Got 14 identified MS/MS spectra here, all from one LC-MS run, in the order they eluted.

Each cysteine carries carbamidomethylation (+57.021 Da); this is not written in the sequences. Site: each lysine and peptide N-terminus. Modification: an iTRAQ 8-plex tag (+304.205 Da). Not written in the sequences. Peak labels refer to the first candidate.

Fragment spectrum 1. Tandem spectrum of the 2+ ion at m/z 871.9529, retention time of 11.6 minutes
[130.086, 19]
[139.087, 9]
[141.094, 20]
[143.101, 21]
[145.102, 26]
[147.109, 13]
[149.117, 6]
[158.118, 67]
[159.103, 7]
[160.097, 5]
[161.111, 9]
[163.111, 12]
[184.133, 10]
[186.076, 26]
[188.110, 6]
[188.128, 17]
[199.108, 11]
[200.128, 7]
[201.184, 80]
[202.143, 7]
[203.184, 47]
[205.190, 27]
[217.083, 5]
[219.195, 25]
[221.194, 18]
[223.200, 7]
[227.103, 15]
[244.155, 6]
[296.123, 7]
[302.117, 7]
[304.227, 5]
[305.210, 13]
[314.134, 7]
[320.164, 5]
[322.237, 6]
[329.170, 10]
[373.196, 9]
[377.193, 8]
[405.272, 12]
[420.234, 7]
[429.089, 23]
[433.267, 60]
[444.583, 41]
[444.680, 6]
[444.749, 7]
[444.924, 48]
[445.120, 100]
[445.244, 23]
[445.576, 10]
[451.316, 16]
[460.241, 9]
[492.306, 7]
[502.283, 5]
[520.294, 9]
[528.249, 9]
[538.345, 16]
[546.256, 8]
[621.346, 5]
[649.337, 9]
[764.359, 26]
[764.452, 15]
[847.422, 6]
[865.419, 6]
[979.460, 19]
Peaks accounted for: 451.316 y(1) +K; 538.345 y(2) +S; 764.452 y(4) +PE; 433.267 b(1) +Q; 520.294 b(2) +S; 649.337 b(3) +E; 764.359 b(4) +D; 865.419 b(5) +T; 979.460 b(6) +N; 502.283 b(2)-H2O; 847.422 b(5)-H2O; 405.272 a(1); 492.306 a(2); 621.346 a(3); 305.210 intact tag
Candidate: QSEDTNPESK 0.99

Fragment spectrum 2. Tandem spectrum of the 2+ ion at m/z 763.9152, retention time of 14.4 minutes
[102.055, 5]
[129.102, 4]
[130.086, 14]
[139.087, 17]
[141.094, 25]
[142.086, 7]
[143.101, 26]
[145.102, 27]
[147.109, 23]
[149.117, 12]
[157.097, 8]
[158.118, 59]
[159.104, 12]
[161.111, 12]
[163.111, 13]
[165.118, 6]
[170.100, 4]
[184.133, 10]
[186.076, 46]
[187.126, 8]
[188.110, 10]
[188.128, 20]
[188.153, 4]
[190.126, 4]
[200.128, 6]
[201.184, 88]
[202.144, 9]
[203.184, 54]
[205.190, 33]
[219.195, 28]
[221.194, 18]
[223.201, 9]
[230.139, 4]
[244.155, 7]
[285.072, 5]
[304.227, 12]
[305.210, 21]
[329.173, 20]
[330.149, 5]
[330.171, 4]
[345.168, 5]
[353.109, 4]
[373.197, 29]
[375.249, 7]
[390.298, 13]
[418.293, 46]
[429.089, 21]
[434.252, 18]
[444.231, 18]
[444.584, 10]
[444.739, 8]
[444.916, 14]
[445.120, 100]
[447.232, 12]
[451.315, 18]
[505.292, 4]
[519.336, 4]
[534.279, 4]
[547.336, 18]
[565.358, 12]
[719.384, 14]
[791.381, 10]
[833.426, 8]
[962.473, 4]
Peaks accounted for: 451.315 y(1) +K; 565.358 y(2) +N; 418.293 b(1) +I; 547.336 b(2) +E; 719.384 b(4) +GD; 833.426 b(5) +N; 962.473 b(6) +E; 390.298 a(1); 519.336 a(2); 102.055 immonium E; 305.210 intact tag
Candidate: IEGDNENK 0.90

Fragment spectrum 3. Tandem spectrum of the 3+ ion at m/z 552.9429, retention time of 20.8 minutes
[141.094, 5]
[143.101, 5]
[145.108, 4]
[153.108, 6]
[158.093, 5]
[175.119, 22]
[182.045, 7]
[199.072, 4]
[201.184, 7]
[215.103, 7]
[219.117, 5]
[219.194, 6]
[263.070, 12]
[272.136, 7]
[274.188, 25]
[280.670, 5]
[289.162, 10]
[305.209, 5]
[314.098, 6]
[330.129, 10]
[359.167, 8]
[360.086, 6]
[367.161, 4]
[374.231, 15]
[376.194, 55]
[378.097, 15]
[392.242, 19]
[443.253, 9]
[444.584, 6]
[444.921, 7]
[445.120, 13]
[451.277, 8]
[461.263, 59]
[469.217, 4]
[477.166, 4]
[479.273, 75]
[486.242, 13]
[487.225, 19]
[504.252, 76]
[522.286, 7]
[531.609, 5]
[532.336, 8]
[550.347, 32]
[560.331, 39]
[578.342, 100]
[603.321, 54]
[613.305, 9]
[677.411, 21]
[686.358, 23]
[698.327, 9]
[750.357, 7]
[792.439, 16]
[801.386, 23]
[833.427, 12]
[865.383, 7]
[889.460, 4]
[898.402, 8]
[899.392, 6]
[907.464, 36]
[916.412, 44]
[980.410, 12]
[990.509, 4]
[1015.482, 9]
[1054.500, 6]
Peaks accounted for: 175.119 y(1) +R; 289.162 y(2) +N; 376.194 y(3) +S; 504.252 y(4) +Q; 603.321 y(5) +V; 750.357 y(6) +M(+15.99); 865.383 y(7) +D; 980.410 y(8) +D; 392.242 b(1) +S; 479.273 b(2) +S; 578.342 b(3) +V; 677.411 b(4) +V; 792.439 b(5) +D; 907.464 b(6) +D; 1054.500 b(7) +M(+15.99); 158.093 y(1)-NH3; 272.136 y(2)-NH3; 359.167 y(3)-NH3; 486.242 y(4)-H2O; 487.225 y(4)-NH3; 686.358 y(6)-CH4SO; 801.386 y(7)-CH4SO; 916.412 y(8)-CH4SO; 1015.482 y(9)-CH4SO; 461.263 b(2)-H2O; 560.331 b(3)-H2O; 889.460 b(6)-H2O; 990.509 b(7)-CH4SO; 451.277 a(2); 550.347 a(3); 531.609 precursor-CH4SO^3+; 215.103 VD internal; 263.070 DM(+15.99) internal; 330.129 VDD internal; 378.097 DDM(+15.99) internal; 477.166 VDDM(+15.99) internal; 305.209 intact tag
Candidate: SSVVDDM(+15.99)VQSNR 0.99

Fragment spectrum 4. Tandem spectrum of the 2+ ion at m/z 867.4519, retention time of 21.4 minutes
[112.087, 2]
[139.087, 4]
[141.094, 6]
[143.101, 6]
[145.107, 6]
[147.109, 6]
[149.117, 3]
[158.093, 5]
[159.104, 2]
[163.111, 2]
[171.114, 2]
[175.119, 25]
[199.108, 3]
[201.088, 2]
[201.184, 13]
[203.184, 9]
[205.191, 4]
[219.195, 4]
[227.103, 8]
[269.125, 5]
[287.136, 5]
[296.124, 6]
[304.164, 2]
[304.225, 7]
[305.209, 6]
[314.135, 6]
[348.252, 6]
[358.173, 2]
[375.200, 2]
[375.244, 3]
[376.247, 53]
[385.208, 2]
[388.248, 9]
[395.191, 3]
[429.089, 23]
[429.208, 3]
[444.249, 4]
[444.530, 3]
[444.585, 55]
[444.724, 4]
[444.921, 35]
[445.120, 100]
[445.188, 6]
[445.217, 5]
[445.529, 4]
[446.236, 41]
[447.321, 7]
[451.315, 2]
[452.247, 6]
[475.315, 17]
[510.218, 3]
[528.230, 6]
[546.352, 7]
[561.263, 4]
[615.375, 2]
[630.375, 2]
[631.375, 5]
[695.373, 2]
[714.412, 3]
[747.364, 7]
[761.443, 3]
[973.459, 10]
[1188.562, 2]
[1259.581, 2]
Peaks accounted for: 175.119 y(1) +R; 304.164 y(2) +E; 375.200 y(3) +A; 446.236 y(4) +A; 561.263 y(5) +D; 747.364 y(7) +SV; 973.459 y(9) +PE; 1188.562 y(11) +SQ; 1259.581 y(12) +A; 376.247 b(1) +A; 475.315 b(2) +V; 546.352 b(3) +A; 761.443 b(5) +SQ; 158.093 y(1)-NH3; 287.136 y(2)-NH3; 358.173 y(3)-NH3; 429.208 y(4)-NH3; 615.375 b(4)-H2O; 348.252 a(1); 447.321 a(2); 296.124 PES-H2O internal; 314.135 PES internal; 528.230 PESVD internal; 112.087 immonium R-NH3; 305.209 intact tag
Candidate: AVASQPESVDAAER 0.99

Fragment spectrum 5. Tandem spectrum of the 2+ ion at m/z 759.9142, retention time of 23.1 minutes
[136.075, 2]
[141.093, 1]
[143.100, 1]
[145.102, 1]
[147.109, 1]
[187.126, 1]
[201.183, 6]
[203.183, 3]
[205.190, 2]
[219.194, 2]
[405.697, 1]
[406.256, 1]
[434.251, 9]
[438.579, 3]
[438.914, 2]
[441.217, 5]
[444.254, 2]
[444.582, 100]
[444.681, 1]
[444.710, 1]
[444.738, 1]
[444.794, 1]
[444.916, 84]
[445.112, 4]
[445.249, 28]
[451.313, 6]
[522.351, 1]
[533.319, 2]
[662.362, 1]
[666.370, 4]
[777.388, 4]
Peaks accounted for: 451.313 y(1) +K; 434.251 b(1) +E; 533.319 b(2) +V; 662.362 b(3) +E; 777.388 b(4) +D; 406.256 a(1); 136.075 immonium Y
Candidate: EVEDYQK 0.90

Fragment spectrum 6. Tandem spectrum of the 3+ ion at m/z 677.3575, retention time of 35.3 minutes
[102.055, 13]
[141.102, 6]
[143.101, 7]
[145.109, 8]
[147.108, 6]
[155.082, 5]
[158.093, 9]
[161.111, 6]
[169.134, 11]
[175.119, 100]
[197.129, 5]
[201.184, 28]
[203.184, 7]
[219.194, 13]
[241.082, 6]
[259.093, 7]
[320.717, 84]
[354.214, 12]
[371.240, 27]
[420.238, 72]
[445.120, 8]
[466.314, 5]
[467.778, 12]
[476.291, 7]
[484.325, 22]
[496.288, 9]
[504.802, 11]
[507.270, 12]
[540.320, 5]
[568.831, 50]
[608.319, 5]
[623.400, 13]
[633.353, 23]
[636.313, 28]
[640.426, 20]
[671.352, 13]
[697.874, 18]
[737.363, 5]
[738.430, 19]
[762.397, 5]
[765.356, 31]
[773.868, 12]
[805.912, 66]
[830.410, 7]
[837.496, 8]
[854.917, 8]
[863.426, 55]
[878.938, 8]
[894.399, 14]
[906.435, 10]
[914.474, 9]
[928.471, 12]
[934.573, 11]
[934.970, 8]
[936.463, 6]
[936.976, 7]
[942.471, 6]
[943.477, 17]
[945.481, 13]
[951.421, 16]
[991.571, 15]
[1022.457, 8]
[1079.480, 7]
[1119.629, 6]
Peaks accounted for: 175.119 y(1) +R; 371.240 y(3) +PV; 484.325 y(4) +L; 640.426 y(5) +R; 320.717 y(5)^2+; 476.291 y(8)^2+ +PVD; 504.802 y(9)^2+ +G; 540.320 y(10)^2+ +A; 568.831 y(11)^2+ +G; 633.353 y(12)^2+ +E; 697.874 y(13)^2+ +E; 762.397 y(14)^2+ +E; 805.912 y(15)^2+ +S; 420.238 b(1) +D; 507.270 b(2) +S; 636.313 b(3) +E; 765.356 b(4) +E; 894.399 b(5) +E; 951.421 b(6) +G; 1022.457 b(7) +A; 1079.480 b(8) +G; 773.868 b(12)^2+; 830.410 b(13)^2+ +L; 878.938 b(14)^2+ +P; 928.471 b(15)^2+ +V; 158.093 y(1)-NH3; 354.214 y(3)-NH3; 466.314 y(4)-H2O; 623.400 y(5)-NH3; 738.430 y(6)-NH3; 837.496 y(7)-NH3; 467.778 y(8)-NH3^2+; 991.571 y(9)-NH3; 496.288 y(9)-NH3^2+; 1119.629 y(11)-NH3; 608.319 a(3); 737.363 a(4); 671.352 precursor-H2O^3+; 155.082 GP internal; 169.134 PV-CO internal; 197.129 PV internal; 241.082 EE-H2O internal; 259.093 EE internal; 102.055 immonium E
Candidate: DSEEEGAGPVDRLPVR 0.90

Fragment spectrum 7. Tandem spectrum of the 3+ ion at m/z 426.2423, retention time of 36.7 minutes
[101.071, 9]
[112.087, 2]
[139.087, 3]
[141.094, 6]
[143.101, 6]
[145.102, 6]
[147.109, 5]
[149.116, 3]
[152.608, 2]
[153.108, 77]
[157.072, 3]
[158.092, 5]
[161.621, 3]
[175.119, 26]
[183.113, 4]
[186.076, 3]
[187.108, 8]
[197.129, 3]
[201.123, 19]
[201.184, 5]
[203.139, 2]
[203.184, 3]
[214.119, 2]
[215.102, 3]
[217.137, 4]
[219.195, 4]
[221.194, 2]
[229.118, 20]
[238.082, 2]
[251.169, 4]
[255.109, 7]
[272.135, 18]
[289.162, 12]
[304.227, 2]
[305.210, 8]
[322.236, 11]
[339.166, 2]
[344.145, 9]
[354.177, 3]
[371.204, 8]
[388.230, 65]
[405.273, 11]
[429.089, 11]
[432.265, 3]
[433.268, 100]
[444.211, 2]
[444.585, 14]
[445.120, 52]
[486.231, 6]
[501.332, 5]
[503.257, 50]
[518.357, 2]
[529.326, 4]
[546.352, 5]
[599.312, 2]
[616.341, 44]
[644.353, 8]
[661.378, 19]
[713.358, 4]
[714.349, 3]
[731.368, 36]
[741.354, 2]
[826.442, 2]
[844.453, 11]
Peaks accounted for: 175.119 y(1) +R; 289.162 y(2) +N; 388.230 y(3) +V; 503.257 y(4) +D; 616.341 y(5) +L; 731.368 y(6) +D; 844.453 y(7) +I; 433.268 b(1) +Q; 546.352 b(2) +I; 661.378 b(3) +D; 158.092 y(1)-NH3; 272.135 y(2)-NH3; 371.204 y(3)-NH3; 486.231 y(4)-NH3; 599.312 y(5)-NH3; 713.358 y(6)-H2O; 826.442 y(7)-H2O; 529.326 b(2)-NH3; 644.353 b(3)-NH3; 405.273 a(1); 518.357 a(2); 187.108 DV-CO internal; 201.123 ID-CO internal; 214.119 VN internal; 215.102 DV internal; 229.118 ID internal; 344.145 DLD internal; 101.071 immonium Q; 112.087 immonium R-NH3; 305.210 intact tag; 714.349 y(6)-H2O 13C
Candidate: QIDLDVNR 0.99

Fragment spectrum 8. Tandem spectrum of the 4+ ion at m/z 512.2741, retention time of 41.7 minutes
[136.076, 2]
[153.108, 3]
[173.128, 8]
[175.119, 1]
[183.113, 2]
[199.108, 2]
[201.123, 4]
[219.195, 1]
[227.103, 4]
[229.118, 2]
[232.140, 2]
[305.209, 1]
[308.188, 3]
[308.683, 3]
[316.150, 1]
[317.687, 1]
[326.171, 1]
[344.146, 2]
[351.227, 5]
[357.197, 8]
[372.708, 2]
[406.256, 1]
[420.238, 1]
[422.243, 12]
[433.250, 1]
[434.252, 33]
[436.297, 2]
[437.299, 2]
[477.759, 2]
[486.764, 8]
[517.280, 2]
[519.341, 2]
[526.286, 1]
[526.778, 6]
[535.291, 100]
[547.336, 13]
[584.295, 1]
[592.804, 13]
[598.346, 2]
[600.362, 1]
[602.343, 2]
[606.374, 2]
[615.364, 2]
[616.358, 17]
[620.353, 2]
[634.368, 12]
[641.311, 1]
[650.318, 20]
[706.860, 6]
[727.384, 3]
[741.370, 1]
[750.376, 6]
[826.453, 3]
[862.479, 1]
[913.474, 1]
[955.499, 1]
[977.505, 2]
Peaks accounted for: 175.119 y(1) +R; 232.140 y(2) +G; 615.364 y(5) +QVR; 308.188 y(5)^2+; 372.708 y(6)^2+ +E; 422.243 y(7)^2+ +V; 486.764 y(8)^2+ +E; 535.291 y(9)^2+ +P; 357.197 y(9)^3+; 592.804 y(10)^2+ +D; 650.318 y(11)^2+ +D; 706.860 y(12)^2+ +L; 750.376 y(13)^2+ +S; 434.252 b(1) +E; 547.336 b(2) +L; 634.368 b(3) +S; 862.479 b(5) +LD; 977.505 b(6) +D; 598.346 y(5)-NH3; 727.384 y(6)-NH3; 826.453 y(7)-NH3; 955.499 y(8)-NH3; 477.759 y(8)-H2O^2+; 526.286 y(9)-H2O^2+; 526.778 y(9)-NH3^2+; 584.295 y(10)-NH3^2+; 641.311 y(11)-H2O^2+; 741.370 y(13)-H2O^2+; 616.358 b(3)-H2O; 406.256 a(1); 519.341 a(2); 606.374 a(3); 173.128 LS-CO internal; 183.113 LS-H2O internal; 199.108 PE-CO internal; 201.123 LS internal; 227.103 PE internal; 229.118 LD internal; 316.150 SLD internal; 326.171 PEV internal; 344.146 LDD internal; 305.209 intact tag
Candidate: ELSLDDPEVEQVRGR 0.99

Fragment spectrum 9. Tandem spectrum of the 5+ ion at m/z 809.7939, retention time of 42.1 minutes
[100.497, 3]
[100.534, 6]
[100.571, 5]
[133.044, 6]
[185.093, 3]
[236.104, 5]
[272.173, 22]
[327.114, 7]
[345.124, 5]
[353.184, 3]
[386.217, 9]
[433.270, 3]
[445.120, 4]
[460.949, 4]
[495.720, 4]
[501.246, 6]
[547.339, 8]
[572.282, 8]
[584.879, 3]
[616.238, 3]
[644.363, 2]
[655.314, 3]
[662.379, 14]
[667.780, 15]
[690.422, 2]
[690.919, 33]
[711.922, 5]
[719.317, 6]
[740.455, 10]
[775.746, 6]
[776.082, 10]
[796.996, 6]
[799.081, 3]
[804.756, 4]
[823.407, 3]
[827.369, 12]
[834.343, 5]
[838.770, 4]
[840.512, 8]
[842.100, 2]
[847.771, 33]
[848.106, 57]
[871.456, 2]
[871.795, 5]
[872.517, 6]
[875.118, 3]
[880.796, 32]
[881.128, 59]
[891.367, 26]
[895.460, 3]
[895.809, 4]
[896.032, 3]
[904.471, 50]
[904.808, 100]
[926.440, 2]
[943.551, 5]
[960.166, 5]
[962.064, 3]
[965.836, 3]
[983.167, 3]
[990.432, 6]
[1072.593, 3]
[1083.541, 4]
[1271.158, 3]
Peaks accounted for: 272.173 y(2) +PR; 386.217 y(3) +N; 501.246 y(4) +D; 572.282 y(5) +A; 719.317 y(6) +M(+15.99); 834.343 y(7) +D; 891.367 y(8) +G; 990.432 y(9) +V; 495.720 y(9)^2+; 667.780 y(12)^2+ +PSC; 547.339 b(2) +LE; 662.379 b(9)^2+; 711.922 b(10)^2+ +V; 775.746 b(17)^3+; 804.756 b(18)^3+ +S; 1271.158 b(19)^2+ +E; 847.771 b(19)^3+; 880.796 b(20)^3+ +V; 904.471 b(21)^3+ +A; 965.836 b(23)^3+ +PS; 655.314 y(6)-CH4SO; 827.369 y(8)-CH4SO; 926.440 y(9)-CH4SO; 796.996 precursor-CH4SO^5+; 327.114 PSC-H2O internal; 345.124 PSC internal; 616.238 PSCVGD internal; 133.044 immonium C(cam); 776.082 b(17)^3+ 13C; 848.106 b(19)^3+ 13C; 881.128 b(20)^3+ 13C; 904.808 b(21)^3+ 13C
Candidate: LEPRPPVTEVPYRNQEDSEVAPSCVGDM(+15.99)ADNPR 0.99

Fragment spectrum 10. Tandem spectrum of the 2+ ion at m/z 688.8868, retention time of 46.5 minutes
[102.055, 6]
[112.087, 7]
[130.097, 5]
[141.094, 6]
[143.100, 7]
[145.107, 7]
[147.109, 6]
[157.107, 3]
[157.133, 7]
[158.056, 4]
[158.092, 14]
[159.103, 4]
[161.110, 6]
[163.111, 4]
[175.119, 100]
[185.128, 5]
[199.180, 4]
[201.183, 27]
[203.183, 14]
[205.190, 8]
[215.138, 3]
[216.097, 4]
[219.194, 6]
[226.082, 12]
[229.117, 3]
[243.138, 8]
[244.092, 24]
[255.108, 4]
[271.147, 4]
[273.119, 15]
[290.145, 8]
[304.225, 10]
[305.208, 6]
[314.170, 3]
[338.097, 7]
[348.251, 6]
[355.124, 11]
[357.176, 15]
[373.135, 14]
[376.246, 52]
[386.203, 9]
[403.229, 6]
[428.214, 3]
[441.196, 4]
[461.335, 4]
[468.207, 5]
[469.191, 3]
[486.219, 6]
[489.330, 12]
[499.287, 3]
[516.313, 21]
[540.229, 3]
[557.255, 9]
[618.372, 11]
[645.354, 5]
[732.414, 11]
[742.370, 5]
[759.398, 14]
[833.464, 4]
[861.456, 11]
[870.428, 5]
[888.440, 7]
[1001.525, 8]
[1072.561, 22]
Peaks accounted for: 175.119 y(1) +R; 290.145 y(2) +D; 403.229 y(3) +L; 516.313 y(4) +L; 645.354 y(5) +E; 759.398 y(6) +N; 888.440 y(7) +E; 1001.525 y(8) +I; 376.246 b(1) +A; 489.330 b(2) +I; 618.372 b(3) +E; 732.414 b(4) +N; 861.456 b(5) +E; 157.107 y(1)-H2O; 158.092 y(1)-NH3; 273.119 y(2)-NH3; 386.203 y(3)-NH3; 499.287 y(4)-NH3; 742.370 y(6)-NH3; 870.428 y(7)-H2O; 348.251 a(1); 461.335 a(2); 833.464 a(5); 216.097 EN-CO internal; 226.082 EN-H2O internal; 229.117 LD internal; 244.092 EN internal; 355.124 ENE-H2O internal; 357.176 IEN internal; 373.135 ENE internal; 486.219 IENE internal; 102.055 immonium E; 112.087 immonium R-NH3; 305.208 intact tag
Candidate: AIENELLDR 0.99

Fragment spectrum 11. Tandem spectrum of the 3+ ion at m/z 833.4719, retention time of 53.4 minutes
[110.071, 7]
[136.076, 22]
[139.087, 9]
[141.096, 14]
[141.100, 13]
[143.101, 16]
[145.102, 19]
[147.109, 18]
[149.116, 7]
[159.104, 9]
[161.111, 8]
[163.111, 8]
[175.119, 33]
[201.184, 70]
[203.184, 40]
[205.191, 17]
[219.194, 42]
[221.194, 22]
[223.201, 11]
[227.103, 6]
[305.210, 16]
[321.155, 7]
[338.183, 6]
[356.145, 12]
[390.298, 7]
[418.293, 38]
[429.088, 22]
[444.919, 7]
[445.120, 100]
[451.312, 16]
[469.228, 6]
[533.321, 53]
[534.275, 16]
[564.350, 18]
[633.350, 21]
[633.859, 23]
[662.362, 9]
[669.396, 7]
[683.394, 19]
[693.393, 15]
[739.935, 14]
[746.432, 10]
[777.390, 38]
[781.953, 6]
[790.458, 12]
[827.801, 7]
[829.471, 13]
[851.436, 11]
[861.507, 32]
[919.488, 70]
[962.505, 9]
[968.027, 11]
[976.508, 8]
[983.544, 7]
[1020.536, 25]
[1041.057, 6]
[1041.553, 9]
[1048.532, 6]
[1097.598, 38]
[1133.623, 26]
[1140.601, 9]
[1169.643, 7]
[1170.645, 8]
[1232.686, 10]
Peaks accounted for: 175.119 y(1) +R; 338.183 y(2) +Y; 564.350 y(4) +LL; 693.393 y(5) +E; 919.488 y(7) +PE; 1020.536 y(8) +T; 1133.623 y(9) +L; 1232.686 y(10) +V; 861.507 y(12)^2+ +GK; 983.544 y(14)^2+ +ED; 1041.057 y(15)^2+ +D; 418.293 b(1) +L; 533.321 b(2) +D; 662.362 b(3) +E; 777.390 b(4) +D; 633.859 b(6)^2+ +GK; 683.394 b(7)^2+ +V; 739.935 b(8)^2+ +L; 790.458 b(9)^2+ +T; 968.027 b(12)^2+ +PEE; 321.155 y(2)-NH3; 781.953 b(9)-NH3^2+; 390.298 a(1); 827.801 precursor-NH3^3+; 227.103 PE internal; 356.145 PEE internal; 469.228 PEEL internal; 136.076 immonium Y; 305.210 intact tag; 1041.553 y(15)^2+ 13C
Candidate: LDEDGKVLTPEELLYR 0.99

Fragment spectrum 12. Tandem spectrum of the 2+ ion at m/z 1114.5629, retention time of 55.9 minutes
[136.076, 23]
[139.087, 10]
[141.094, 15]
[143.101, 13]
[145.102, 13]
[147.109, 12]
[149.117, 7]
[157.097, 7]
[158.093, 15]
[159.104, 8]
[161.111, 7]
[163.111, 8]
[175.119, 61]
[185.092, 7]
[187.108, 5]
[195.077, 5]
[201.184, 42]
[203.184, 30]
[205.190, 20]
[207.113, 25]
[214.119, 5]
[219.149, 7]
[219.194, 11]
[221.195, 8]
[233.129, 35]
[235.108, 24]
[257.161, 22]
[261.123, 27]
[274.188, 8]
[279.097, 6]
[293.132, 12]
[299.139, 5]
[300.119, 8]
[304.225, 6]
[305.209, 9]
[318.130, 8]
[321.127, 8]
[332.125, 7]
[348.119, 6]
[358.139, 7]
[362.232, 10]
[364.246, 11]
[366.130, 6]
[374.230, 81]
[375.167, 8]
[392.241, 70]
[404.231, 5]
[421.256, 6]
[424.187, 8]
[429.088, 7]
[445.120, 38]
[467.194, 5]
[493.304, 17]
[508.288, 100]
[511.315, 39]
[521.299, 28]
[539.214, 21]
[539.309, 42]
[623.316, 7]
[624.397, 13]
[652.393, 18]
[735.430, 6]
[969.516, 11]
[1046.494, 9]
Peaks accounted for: 175.119 y(1) +R; 274.188 y(2) +V; 421.256 y(3) +F; 508.288 y(4) +S; 623.316 y(5) +D; 1046.494 y(8) +PYY; 392.241 b(1) +S; 539.309 b(2) +F; 652.393 b(3) +I; 969.516 b(6) +TTD; 158.093 y(1)-NH3; 257.161 y(2)-NH3; 404.231 y(3)-NH3; 521.299 b(2)-H2O; 735.430 b(4)-H2O; 364.246 a(1); 511.315 a(2); 624.397 a(3); 207.113 SF-CO internal; 214.119 VN internal; 233.129 PY-CO internal; 235.108 SF internal; 261.123 PY internal; 279.097 YD internal; 300.119 TTD-H2O internal; 318.130 TTD internal; 348.119 YDS-H2O internal; 366.130 YDS internal; 375.167 NPY internal; 424.187 PYY internal; 539.214 PYYD internal; 136.076 immonium Y; 305.209 intact tag
Candidate: SFITTDVNPYYDSFVR 0.99

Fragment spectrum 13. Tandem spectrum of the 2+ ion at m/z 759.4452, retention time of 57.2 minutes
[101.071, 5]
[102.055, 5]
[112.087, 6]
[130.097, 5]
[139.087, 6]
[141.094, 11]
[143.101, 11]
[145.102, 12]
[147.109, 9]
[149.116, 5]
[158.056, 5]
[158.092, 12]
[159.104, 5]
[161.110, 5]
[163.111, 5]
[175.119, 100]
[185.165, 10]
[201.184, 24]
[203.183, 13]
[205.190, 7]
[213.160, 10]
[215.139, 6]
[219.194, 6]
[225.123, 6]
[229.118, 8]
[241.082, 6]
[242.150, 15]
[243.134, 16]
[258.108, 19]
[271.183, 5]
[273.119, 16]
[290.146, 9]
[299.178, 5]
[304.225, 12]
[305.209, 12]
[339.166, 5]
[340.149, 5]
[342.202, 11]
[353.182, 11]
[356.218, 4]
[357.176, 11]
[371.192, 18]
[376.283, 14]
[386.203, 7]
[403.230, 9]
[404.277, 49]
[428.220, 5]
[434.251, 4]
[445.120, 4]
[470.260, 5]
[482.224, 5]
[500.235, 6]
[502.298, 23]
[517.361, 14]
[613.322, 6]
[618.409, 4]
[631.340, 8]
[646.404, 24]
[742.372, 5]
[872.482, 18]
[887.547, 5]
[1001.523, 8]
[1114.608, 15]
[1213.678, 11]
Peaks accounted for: 175.119 y(1) +R; 290.146 y(2) +D; 403.230 y(3) +I; 502.298 y(4) +V; 631.340 y(5) +E; 872.482 y(7) +LQ; 1001.523 y(8) +E; 1114.608 y(9) +L; 404.277 b(1) +V; 517.361 b(2) +L; 646.404 b(3) +E; 887.547 b(5) +LQ; 158.092 y(1)-NH3; 273.119 y(2)-NH3; 386.203 y(3)-NH3; 742.372 y(6)-NH3; 376.283 a(1); 618.409 a(3); 185.165 VI-CO internal; 213.160 VI internal; 215.139 LE-CO internal; 225.123 LE-H2O internal; 229.118 EV internal; 242.150 LQ internal; 243.134 LE internal; 258.108 QE internal; 339.166 QEV-H2O internal; 342.202 EVI internal; 353.182 ELQ-H2O internal; 356.218 LEL internal; 357.176 QEV internal; 371.192 ELQ internal; 470.260 LQEV internal; 500.235 ELQE internal; 101.071 immonium Q; 102.055 immonium E; 112.087 immonium R-NH3; 305.209 intact tag
Candidate: VLELQEVIDR 0.99

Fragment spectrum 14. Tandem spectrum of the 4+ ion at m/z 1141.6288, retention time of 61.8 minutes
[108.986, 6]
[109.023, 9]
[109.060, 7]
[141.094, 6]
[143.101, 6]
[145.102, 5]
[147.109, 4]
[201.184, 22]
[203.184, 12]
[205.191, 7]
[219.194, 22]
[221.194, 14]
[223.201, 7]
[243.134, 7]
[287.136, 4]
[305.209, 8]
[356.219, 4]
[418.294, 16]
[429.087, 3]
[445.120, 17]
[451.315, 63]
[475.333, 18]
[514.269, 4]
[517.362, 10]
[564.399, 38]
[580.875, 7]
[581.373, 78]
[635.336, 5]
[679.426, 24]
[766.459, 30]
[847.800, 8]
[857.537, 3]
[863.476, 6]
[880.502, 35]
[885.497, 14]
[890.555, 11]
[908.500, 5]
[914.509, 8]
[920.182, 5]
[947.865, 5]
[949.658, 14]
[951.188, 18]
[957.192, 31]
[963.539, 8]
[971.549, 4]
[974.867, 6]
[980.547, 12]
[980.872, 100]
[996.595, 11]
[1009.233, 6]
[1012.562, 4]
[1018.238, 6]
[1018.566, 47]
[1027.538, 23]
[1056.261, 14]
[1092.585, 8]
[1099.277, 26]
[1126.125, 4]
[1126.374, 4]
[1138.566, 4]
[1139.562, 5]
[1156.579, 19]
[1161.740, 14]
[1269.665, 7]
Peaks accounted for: 451.315 y(1) +K; 564.399 y(2) +L; 679.426 y(3) +D; 766.459 y(4) +S; 880.502 y(5) +N; 1027.538 y(6) +M(+15.99); 514.269 y(6)^2+; 1156.579 y(7) +E; 1269.665 y(8) +L; 635.336 y(8)^2+; 418.294 b(1) +I; 517.362 b(2) +V; 949.658 b(3) +K; 475.333 b(3)^2+; 580.875 b(5)^2+ +PN; 980.547 b(19)^3+; 1018.238 b(20)^3+ +L; 863.476 y(5)-NH3; 963.539 y(6)-CH4SO; 1092.585 y(7)-CH4SO; 1138.566 y(7)-H2O; 1139.562 y(7)-NH3; 287.136 SQA internal; 356.219 LLE internal; 305.209 intact tag
Candidate: IVKPNGEKPDEFESGISQALLELEM(+15.99)NSDLK 0.99

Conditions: The sample was sourced from Rattus rattus. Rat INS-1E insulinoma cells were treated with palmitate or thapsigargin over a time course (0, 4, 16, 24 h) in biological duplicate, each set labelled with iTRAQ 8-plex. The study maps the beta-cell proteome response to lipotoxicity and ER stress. The sample: material: INS-1E insulinoma cells; strain: INS-1E. For digestion, trypsin was used. The peptide ions were fragmented by HCD; the mass spectrometer was LTQ Orbitrap Velos.